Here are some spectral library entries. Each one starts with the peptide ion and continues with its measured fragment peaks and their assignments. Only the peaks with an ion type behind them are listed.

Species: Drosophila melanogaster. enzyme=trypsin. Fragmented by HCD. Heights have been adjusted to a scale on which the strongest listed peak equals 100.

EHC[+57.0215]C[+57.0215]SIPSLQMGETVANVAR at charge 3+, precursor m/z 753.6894
101.072 27 Q immonium
102.056 10 a1
104.054 50 M immonium
110.072 28 H immonium
158.093 11 y1-NH3
175.120 34 y1
246.157 11 y2
426.236 45 internal-PSLQ
459.268 10 y4
460.227 10 internal-SLQM
530.307 47 y5
588.297 22 y11^2
629.376 38 y6
656.196 16 b5-H2O
674.204 16 b5
730.427 39 y7
769.279 45 b6-H2O
787.290 59 b6
859.467 19 y8
916.489 100 y9
953.362 18 b8-H2O
971.379 13 b8
1047.530 55 y10
1084.452 13 b9
1175.592 17 y11
1212.525 11 b10
Posterior probability: 99%

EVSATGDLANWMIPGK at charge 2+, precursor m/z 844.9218
102.056 3 a1
104.054 3 M immonium
129.103 18 y1-H2O
130.087 4 y1-NH3
131.082 2 internal-SA-CO
147.113 13 y1
155.082 8 internal-PG
157.134 3 internal-LA-CO
159.077 4 internal-SA
159.092 3 W immonium
173.093 6 internal-AT
183.150 13 internal-IP-CO
185.129 3 internal-LA
186.124 3 y2-H2O
201.124 22 a2
204.135 16 y2
211.109 4 b2-H2O
211.145 19 internal-IP
229.119 9 b2
260.125 3 internal-SAT
283.177 4 y3-H2O
286.141 6 internal-GDL
298.140 9 b3-H2O
301.188 100 y3
316.152 3 b3
369.178 5 b4-H2O
414.272 9 y4
470.227 4 b5-H2O
527.249 3 b6-H2O
545.260 3 b6
545.312 3 y5
731.392 4 y6
755.359 3 b8-H2O
1029.560 2 y9
1126.516 5 b11-H2O
1201.597 11 y11
1302.656 6 y12
1460.725 3 y14
Posterior probability: 99%

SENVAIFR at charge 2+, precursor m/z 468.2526
102.056 5 E immonium
112.087 2 R-NH3 immonium
120.081 19 F immonium
157.134 2 internal-AI-CO
158.093 3 y1-NH3
175.120 25 y1
185.129 2 internal-AI
186.124 19 internal-NV-CO
189.088 58 a2
199.072 3 b2-H2O
214.119 7 internal-NV
217.083 41 b2
226.083 4 internal-EN-H2O
233.166 2 internal-IF-CO
244.094 3 internal-EN
261.161 2 internal-IF
285.156 6 internal-NVA
303.131 2 a3
305.162 14 y2-NH3
313.115 4 b3-H2O
322.188 18 y2
331.126 20 b3
398.241 2 internal-NVAI
402.200 6 a4
418.247 4 y3-NH3
430.194 3 b4
435.273 27 y3
489.284 3 y4-NH3
506.310 100 y4
605.379 33 y5
702.396 14 y6-NH3
719.423 93 y6
830.455 3 y7-H2O
831.443 4 y7-NH3
Posterior probability: 99%

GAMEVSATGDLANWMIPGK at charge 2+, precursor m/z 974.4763
101.072 1 a2
102.055 1 E immonium
104.054 10 M immonium
129.103 7 y1-H2O
130.087 4 y1-NH3
147.113 9 y1
155.082 2 internal-PG
173.093 2 internal-AT
186.124 3 y2-H2O
187.108 3 y2-NH3
204.135 16 y2
233.096 1 internal-ME-CO
260.107 7 b3
261.091 15 internal-ME
283.177 5 y3-H2O
286.141 7 internal-GDL
301.131 1 internal-NW
301.188 100 y3
332.128 1 internal-AME
357.178 2 internal-GDLA
360.161 4 internal-MEV
361.155 4 a4
372.169 2 internal-ANW
389.151 12 b4
414.272 12 y4
432.171 4 internal-NWM
460.223 3 a5
488.219 4 b5
545.258 2 internal-NWMI
545.313 3 y5
557.239 1 b6-H2O
575.253 2 b6
628.280 1 b7-H2O
729.325 2 b8-H2O
731.392 4 y6
845.436 3 y7
916.479 2 y8
1029.556 2 y9
1144.587 2 y10
1201.609 7 y11
1302.646 7 y12
1373.691 4 y13
1460.727 8 y14
1559.789 1 y15
1630.740 1 b16-NH3
Posterior probability: 99%

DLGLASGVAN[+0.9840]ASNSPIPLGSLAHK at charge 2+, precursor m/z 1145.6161
129.103 11 y1-H2O
183.150 24 internal-PI-CO
201.124 9 a2
211.145 40 internal-PI
229.119 10 b2
284.173 16 y2
286.141 33 b3
355.211 7 y3
371.230 9 a4
399.225 15 b4
442.269 12 a5
470.262 20 b5
596.305 21 b7-H2O
612.347 28 y6
695.376 10 b8-H2O
713.386 19 b8
822.489 100 y8
910.981 11 y19^2
1032.623 20 y10
1119.655 22 y11
1233.708 12 y12
1320.720 32 y13
1391.756 26 y14
1506.790 36 y15
1577.831 29 y16
Posterior probability: 98%